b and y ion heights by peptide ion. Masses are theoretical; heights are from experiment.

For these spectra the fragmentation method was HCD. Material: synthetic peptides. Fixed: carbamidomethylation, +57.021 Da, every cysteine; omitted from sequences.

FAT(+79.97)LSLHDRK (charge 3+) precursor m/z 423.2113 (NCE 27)
[147.113,37] "y1"
[219.113,65] "b2"
[278.154,52] "y4++"
[303.214,45] "y2"
[334.696,12] "y5++"
[378.212,62] "y6++"
[400.127,13] "b3"
[418.241,47] "y3"
[434.754,100] "y7++"
[525.261,28] "y8++"
[555.300,64] "y4"
[560.779,69] "y9++"
[668.384,27] "y5"
[755.416,72] "y6"
[868.500,20] "y7"

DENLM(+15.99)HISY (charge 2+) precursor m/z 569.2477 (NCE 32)
[182.081,100] "y1"
[245.077,91] "b2"
[269.113,66] "y2"
[359.120,43] "b3"
[382.197,3] "y3"
[472.204,13] "b4"
[519.256,34] "y4"
[619.239,10] "b5"
[756.298,28] "b6"
[779.376,14] "y6"
[869.382,14] "b7"
[893.419,27] "y7"
[956.414,10] "b8"

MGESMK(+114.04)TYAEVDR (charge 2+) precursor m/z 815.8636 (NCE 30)
[175.119,27] "y1"
[189.069,15] "b2"
[290.146,15] "y2"
[318.112,17] "b3"
[389.214,17] "y3"
[405.144,12] "b4"
[518.257,21] "y4"
[536.184,4] "b5"
[548.275,10] "y8++"
[589.294,38] "y5"
[613.795,8] "y9++"
[657.311,9] "y10++"
[750.343,11] "y12++"
[752.357,51] "y6"
[778.322,15] "b6"
[853.405,100] "y7"
[879.370,3] "b7"
[1042.433,3] "b8"
[1095.543,52] "y8"
[1226.583,19] "y9"
[1313.615,17] "y10"
[1499.679,5] "y12"

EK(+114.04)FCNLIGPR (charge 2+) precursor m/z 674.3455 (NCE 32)
[175.119,11] "y1"
[272.172,10] "y2"
[329.193,66] "y3"
[372.188,8] "b2"
[442.277,22] "y4"
[519.256,5] "b3"
[555.361,11] "y5"
[609.824,5] "y9++"
[669.404,22] "y6"
[829.435,51] "y7"
[976.503,100] "y8"

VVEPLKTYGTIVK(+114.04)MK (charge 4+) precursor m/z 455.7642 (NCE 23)
[147.113,7] "y1"
[199.144,38] "b2"
[260.649,3] "y3++"
[278.153,24] "y2"
[310.183,25] "y4++"
[328.187,21] "b3"
[366.725,8] "y5++"
[417.249,2] "y6++"
[425.239,1] "b4"
[494.279,5] "b9++"
[498.290,20] "y12+++"
[514.968,1] "b13+++"
[520.291,100] "y3"
[527.292,1] "y8++"
[538.324,4] "b5"
[541.304,3] "y13+++"
[544.803,22] "b10++"
[574.327,5] "y14+++"
[601.345,5] "b11++"
[619.360,86] "y4"
[641.863,3] "y10++"
[698.405,2] "y11++"
[732.444,9] "y5"
[746.931,20] "y12++"
[987.551,4] "b9"
[1088.599,16] "b10"